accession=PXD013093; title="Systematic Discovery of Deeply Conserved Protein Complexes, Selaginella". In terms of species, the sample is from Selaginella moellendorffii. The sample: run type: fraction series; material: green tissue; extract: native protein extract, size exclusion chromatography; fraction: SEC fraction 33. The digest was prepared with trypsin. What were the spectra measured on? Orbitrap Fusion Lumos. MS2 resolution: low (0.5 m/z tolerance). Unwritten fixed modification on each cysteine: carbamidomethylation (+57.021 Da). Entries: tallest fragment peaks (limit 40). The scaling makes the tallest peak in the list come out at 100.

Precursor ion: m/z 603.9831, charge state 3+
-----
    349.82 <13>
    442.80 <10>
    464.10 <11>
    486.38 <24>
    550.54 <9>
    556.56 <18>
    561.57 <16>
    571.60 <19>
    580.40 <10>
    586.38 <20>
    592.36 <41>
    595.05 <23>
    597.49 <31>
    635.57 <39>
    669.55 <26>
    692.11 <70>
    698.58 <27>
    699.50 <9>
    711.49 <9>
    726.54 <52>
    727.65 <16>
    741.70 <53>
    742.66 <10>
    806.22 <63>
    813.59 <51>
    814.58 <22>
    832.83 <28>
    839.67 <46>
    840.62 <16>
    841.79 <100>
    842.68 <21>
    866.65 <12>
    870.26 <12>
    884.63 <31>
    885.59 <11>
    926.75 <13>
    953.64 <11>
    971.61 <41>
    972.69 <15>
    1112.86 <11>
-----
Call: KAGAEVIGISADTPESHK [confident, 99%]
Mods: none | Chemical formula: C77H128N22O28 | Share of listed intensity explained: 69% | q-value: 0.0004 | Source protein: thioredoxin-dependent peroxiredoxin (SELMODRAFT_105456, D8RQ35) | Observed mass: 1808.927 Da | Stretches of unproven order: G3-V6, P14-K18
Marked peaks:
y17^2+ 841.79
y16^2+ 806.22
b8 726.54
y7 813.59
b9 839.67
y9 971.61
y8 884.63
y5 597.49
b17^2+ or y17-H2O^2+ 832.83
y6 or a8 698.58
b7 669.55
y9^2+ 486.38
y7 M+1 814.58
y11^2+ 571.60
b6 556.56
b9 M+1 840.62
b8 M+1 727.65
y17^3+ 561.57
y9 M+1 972.69
b10 926.75
y6^2+ 349.82
y8-H2O 866.65
y8 M+1 885.59
b12 1112.86
b10^2+ 464.10
y9-H2O 953.64
y5-NH3 580.40